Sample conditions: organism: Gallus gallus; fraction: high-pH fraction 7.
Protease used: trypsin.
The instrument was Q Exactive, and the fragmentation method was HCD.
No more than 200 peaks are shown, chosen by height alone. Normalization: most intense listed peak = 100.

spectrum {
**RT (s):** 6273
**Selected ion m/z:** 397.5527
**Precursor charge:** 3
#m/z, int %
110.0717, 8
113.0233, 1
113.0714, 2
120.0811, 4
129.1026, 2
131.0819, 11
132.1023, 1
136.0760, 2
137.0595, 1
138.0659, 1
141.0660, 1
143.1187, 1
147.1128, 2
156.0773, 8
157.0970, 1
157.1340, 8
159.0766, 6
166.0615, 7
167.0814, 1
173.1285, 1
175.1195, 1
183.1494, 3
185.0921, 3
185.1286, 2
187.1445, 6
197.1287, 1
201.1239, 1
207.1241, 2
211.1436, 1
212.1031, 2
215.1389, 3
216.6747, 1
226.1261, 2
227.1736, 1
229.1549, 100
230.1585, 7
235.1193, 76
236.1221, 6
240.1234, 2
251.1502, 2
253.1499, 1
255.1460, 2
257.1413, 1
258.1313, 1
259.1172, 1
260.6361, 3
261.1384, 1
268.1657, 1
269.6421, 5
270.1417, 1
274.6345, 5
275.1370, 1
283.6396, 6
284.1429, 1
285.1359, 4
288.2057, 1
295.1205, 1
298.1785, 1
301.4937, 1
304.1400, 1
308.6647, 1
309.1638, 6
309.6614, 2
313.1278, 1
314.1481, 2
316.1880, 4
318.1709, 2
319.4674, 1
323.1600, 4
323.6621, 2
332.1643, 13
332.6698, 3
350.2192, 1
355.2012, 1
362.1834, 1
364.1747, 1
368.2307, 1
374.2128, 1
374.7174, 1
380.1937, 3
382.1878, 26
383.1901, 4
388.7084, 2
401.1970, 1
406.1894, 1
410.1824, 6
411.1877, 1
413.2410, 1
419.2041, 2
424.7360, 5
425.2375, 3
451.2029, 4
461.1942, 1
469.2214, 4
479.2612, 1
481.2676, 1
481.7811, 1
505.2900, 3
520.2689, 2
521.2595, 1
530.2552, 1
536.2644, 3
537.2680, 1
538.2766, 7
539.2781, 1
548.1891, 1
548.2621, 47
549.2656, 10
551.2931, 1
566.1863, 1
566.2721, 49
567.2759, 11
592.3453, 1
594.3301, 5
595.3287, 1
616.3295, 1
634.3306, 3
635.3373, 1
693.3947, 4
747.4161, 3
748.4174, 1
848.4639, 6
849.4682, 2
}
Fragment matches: y(1) +H at 156.0773, y(2) +V at 255.1460, y(3) +L at 368.2307, y(4) +H at 505.2900, y(4)++ at 253.1499, y(5) +E at 634.3306, y(6) +L at 747.4161, y(6)++ at 374.2128, y(7) +T at 848.4639, y(7)++ at 424.7360, b(2) +AS at 159.0766, y(1)-H2O at 138.0659, y(3)-H2O at 350.2192, y(5)-H2O++ at 308.6647, b(2)-H2O at 141.0660, b(3)-H2O at 212.1031, a(2) at 131.0819, imm H at 110.0717, y(6)++ iso1 at 374.7174, y(7)++ iso1 at 425.2375, y(5) iso1 at 635.3373, y(6) iso1 at 748.4174, y(7) iso1 at 849.4682
Sequences that fit:
* ASAITLEHLVH [highly likely]
Modifications: none
Calculated monoisotopic mass: 1189.6455 Da
Mass error: -7.8 ppm
Backbone bonds with an ion: 8 of 10
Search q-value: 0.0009
From protein: Kinesin family member 15 (KIF15, A0A8V0Z5V9)
Location: 1179-1189
Taxon: Gallus gallus
Cleavage: one end was not made by the enzyme
Residues whose order the peaks leave open: A1-S2, A3-I4